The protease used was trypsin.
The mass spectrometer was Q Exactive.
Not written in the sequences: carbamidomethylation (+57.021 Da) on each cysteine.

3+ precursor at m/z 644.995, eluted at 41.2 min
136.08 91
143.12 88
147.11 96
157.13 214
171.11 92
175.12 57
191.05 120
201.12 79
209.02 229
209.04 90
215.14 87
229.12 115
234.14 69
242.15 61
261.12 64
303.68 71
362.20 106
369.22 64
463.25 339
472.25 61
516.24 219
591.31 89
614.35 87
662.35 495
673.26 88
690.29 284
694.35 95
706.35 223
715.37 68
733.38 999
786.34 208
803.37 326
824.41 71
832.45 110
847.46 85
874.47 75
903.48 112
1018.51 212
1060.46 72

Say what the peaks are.
y1 +K = 147.11, y2 +S = 234.14, y4 +GA = 362.20, y5 +T = 463.25, y6 +Q = 591.31, y7 +A = 662.35, y8 +A = 733.38, y9 +V = 832.45, y10 +A = 903.48, y11 +D = 1018.51, y8-H2O = 715.37, internal-AV-CO = 143.12, internal-AV = 171.11, internal-ID-CO = 201.12, internal-ID = 229.12, internal-AVA = 242.15

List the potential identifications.
(ac)-M(ox)NKQELIDAVAAQTGASK [95%]

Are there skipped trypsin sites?
1 (after K3).

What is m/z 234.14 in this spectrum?
That's y2 at m/z 234.14, in other words the last 2 residues (SK), charge 1+.

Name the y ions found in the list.
y1, y2, y4, y5, y6, y7, y8, y9, y10 and y11.

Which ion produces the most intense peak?
m/z 733.38 corresponds to y8, i.e. the last 8 residues (AAQTGASK), charge 1+.